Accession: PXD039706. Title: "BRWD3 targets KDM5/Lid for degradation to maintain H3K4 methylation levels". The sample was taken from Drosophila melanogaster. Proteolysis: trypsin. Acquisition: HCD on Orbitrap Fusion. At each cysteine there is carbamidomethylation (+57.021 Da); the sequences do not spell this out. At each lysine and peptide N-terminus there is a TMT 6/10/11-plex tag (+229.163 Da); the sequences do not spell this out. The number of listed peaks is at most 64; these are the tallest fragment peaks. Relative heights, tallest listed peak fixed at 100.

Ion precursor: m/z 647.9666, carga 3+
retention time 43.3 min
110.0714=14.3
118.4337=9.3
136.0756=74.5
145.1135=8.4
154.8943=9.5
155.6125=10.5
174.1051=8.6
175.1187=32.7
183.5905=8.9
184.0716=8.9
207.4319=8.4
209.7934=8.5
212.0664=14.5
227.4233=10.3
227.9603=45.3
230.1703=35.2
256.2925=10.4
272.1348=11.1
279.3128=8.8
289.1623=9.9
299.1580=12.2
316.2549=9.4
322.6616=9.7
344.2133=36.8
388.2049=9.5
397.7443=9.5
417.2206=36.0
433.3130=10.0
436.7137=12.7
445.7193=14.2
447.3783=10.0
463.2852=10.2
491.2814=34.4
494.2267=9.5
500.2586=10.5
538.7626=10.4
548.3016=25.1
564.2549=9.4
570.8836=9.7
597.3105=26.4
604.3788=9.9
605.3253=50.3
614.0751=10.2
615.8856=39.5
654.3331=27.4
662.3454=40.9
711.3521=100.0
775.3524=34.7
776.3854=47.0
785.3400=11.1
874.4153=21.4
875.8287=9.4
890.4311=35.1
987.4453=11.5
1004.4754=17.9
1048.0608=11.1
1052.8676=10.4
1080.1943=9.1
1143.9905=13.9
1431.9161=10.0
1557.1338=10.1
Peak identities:
136.08  immonium Y
175.12  y1
230.17  whole tag
272.13  y2-NH3
289.16  y2
344.21  b1
417.22  y4
463.29  a2
491.28  b2
500.26  y5-CH4SO
548.30  b3
564.25  y5
597.31  y6-CH4SO
605.33  b4
654.33  y7-CH4SO
662.35  b5
711.35  y8-CH4SO
775.35  y8
776.39  b6
874.42  y9-CH4SO
890.43  b7
987.45  b8-NH3
1004.48  b8
Likeliest peptide: NFGGGNNNYGGPM[Oxidation]GANR (confident, 99%)
Theoretical neutral mass: 1940.8750 Da | Error: +1.5 ppm | Matched intensity: 62% | Bonds covered: 13 of 16 | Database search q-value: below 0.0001 | Observed mass: 1940.878 Da | Order not shown by the fragments: G10-P12, G14-A15